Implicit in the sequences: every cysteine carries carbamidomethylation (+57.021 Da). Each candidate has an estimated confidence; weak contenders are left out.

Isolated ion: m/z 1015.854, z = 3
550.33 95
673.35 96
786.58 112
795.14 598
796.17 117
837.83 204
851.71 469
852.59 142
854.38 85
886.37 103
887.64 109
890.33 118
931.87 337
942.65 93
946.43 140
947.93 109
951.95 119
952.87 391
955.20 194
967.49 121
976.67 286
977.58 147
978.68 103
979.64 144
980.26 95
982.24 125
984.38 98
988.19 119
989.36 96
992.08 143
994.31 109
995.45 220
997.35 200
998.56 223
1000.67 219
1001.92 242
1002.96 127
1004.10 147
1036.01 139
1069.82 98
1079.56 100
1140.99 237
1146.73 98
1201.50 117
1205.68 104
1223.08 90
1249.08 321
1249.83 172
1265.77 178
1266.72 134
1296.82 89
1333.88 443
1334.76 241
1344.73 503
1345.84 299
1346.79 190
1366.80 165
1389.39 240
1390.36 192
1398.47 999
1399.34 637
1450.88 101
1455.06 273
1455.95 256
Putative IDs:
- HLEGLSEEAIMELNLPTGIPIVYELDK with a sodium ion in place of a proton (+21.982 Da) (unlocalised) (prob. 40%)
Peak annotations:
- y8, 976.67
- y10, 1146.73
- y12, 1344.73
- y17 2+, 984.38
- y22 2+, 1249.08
- y24 2+, 1333.88
- y25 2+, 1398.47
- y26 2+, 1455.06
- b5, 550.33
- b10, 1079.56
- b14 2+, 795.14
- b15 2+, 851.71
- y20 2+ or b21 2+, 1140.99
- y8 13C, 977.58
- y12 13C, 1345.84

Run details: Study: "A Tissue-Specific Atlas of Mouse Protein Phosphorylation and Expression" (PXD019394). The sample was obtained from Mus musculus. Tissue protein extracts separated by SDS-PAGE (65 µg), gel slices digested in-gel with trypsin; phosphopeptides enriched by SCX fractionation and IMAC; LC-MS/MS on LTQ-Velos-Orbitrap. The sample: run type: fraction series; material: brain; extract: whole proteome, in-gel tryptic digest; fraction: 12. Proteins were proteolysed with trypsin. Fragmentation type: CID. Low-resolution MS/MS; allow 0.5 m/z on fragment masses.